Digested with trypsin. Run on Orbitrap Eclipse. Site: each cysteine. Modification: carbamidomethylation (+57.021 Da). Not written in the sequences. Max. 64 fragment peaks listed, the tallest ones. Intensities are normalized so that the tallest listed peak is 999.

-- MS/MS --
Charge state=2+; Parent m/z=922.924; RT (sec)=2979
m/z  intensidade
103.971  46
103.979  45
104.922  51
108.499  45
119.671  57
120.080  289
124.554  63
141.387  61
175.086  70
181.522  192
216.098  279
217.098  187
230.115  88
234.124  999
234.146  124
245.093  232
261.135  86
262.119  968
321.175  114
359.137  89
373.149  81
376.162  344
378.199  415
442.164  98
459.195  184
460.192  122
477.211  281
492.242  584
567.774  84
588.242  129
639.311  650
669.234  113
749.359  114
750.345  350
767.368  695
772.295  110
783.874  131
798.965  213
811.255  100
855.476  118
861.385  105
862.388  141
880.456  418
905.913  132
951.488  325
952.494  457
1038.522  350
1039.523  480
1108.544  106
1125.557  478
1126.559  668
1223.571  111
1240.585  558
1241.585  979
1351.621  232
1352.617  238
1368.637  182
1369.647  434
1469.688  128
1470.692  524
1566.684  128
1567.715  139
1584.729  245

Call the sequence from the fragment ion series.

With m/z 922.924 and charge 2+, the precursor has a neutral mass of 1843.833 Da.

y ladder as read from the C-terminus, with water plus a proton (19.018) as the base:
y2 234.146: +215.128 = a gap consistent with K + S
y3 321.175: +87.029 = S
y4 378.199: +57.024 = G
y5 492.242: +114.043 = N
y6 639.311: +147.069 = F
y7 767.368: +128.057 = Q
y8 880.456: +113.088 = L/I
y9 951.488: +71.032 = A
y10 1038.522: +87.034 = S
y11 1125.557: +87.035 = S
y12 1240.585: +115.028 = D
y13 1368.637: +128.052 = Q
y14 1469.688: +101.051 = T
Final y -> MH+: 375.15 = residues not identified by this step

b-ion series, N-terminus onward, starting at 1.007 (a proton):
b2 262.119: +261.112 = a gap consistent with F + N
b3 376.162: +114.043 = N
b4 477.211: +101.049 = T

Combined: {261.112}NTQDSSALQFNGS{215.128}. These steps give only the mass of each gap. L is written for L/I.

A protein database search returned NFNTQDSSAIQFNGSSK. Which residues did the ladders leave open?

261.112 = NF (calculated 261.111)
215.128 = SK (calculated 215.127)
Calculated mass 1843.834 Da; observed 1843.833 Da.

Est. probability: 99%
Peaks accounted for:
m/z 120.080: F immonium
m/z 216.098: internal-NT
m/z 230.115: internal-TQ
m/z 234.124: a2
m/z 234.146: y2
m/z 245.093: b2-NH3
m/z 262.119: b2
m/z 321.175: y3
m/z 359.137: b3-NH3
m/z 376.162: b3
m/z 378.199: y4
m/z 459.195: b4-H2O
m/z 477.211: b4
m/z 492.242: y5
m/z 588.242: b5-NH3
m/z 639.311: y6
m/z 749.359: y7-H2O
m/z 750.345: y7-NH3
m/z 767.368: y7
m/z 880.456: y8
m/z 951.488: y9
m/z 1038.522: y10
m/z 1125.557: y11
m/z 1126.559: y11 M+1
m/z 1240.585: y12
m/z 1351.621: y13-NH3
m/z 1352.617: y13-NH3 M+1
m/z 1368.637: y13
m/z 1469.688: y14